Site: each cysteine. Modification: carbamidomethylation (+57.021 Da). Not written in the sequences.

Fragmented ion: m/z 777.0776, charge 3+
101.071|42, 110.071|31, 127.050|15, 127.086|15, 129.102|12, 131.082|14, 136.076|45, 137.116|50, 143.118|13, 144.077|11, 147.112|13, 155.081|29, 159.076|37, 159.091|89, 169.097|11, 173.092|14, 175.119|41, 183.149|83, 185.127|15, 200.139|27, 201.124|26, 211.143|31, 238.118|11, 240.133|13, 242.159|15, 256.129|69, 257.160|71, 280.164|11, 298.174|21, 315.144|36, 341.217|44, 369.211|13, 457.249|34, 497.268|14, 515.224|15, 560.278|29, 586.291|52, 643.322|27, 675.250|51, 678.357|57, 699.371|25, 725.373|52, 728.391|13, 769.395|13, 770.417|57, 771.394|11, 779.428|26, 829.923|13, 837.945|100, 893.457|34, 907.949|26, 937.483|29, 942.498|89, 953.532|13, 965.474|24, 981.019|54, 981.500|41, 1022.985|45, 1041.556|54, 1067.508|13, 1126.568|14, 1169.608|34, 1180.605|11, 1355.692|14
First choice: TGPLSAQPSVEK[Label:13C(6)15N(2)]ENLAIESQSK[Label:13C(6)15N(2)] - near certain
PTMs: a heavy SILAC label on K12 and a heavy SILAC label on K22; Calculated monoisotopic mass: 2328.2144 Da; Mass error: -1.5 ppm; Intensity explained: 39%; From protein: Centromere protein U (CENPU, Q71F23); Order not shown by the fragments: T1-G2, A6-Q7, P8-K12, E13-L15, S19-Q20, S21-K22
Assigned peaks: 837.95 y15++; 256.13 b3+; 678.36 internal-PSVEK[Label:13C(6)15N(2)]E; 770.42 y7+; 981.02 y18++; 586.29 y5+; 137.12 y1-H2O+; 341.22 a4+; 101.07 Imm-Q; 159.08 b2+; 893.46 y16-NH3++; 457.25 y4+; 937.48 y17++; 699.37 y6+; 298.17 internal-PLS; 242.16 y2+; 131.08 a2+; 1126.57 y10+; 497.27 internal-PLSAQ; 369.21 b4+; 771.39 prec-NH3+++; 238.12 b3-H2O+; 280.16 internal-PLS-H2O

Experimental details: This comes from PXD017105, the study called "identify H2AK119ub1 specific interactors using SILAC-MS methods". The origin of the sample is Homo sapiens. Sample conditions: strain: HEK293T; material: nuclear extract pull-down; extract: mononucleosome pull-down, in-gel digest; bait: H2AK119ub1 mononucleosome and unmodified H2A mononucleosome mixed. Digested with trypsin. Mass spectrometer Q Exactive, fragmentation HCD.